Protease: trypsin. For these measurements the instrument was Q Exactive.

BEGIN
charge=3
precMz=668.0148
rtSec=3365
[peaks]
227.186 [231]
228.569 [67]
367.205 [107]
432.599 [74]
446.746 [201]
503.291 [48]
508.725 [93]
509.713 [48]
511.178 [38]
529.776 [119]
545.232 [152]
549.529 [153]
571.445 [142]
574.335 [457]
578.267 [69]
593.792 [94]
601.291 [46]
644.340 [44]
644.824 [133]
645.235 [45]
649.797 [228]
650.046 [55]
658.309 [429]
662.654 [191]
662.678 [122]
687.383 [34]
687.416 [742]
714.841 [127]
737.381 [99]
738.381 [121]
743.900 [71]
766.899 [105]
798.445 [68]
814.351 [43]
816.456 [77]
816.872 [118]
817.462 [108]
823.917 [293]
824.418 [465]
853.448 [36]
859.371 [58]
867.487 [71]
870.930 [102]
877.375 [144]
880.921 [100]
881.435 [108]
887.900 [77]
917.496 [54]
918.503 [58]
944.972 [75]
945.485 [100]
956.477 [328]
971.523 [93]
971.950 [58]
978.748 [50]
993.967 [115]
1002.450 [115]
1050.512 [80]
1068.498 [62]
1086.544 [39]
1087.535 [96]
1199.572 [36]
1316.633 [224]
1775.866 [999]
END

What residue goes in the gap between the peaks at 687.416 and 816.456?
A gap of 129.040 fits glutamate (E), residue mass 129.043.

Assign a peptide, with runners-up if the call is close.
LLENGDKWETEIATNLR, probability 99%

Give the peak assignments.
503.29 -> y4 | 574.34 -> y5 | 687.42 -> y6 | 816.46 -> y7 | 917.50 -> y8 | 738.38 -> y12^2+ | 766.90 -> y13^2+ | 823.92 -> y14^2+ | 1775.87 -> y15 | 944.97 -> y16^2+ | 956.48 -> b8 | 593.79 -> b10^2+ | 658.31 -> b11^2+ | 714.84 -> b12^2+ | 798.45 -> y7-H2O | 1068.50 -> b9-NH3 | 649.80 -> b11-NH3^2+ | 824.42 -> y14^2+ iso1 | 918.50 -> y8 iso1

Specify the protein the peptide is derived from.
NADH:ubiquinone oxidoreductase subunit 8 (CHLRE_12g496750v5, Q6V9B1), residues 209 to 225.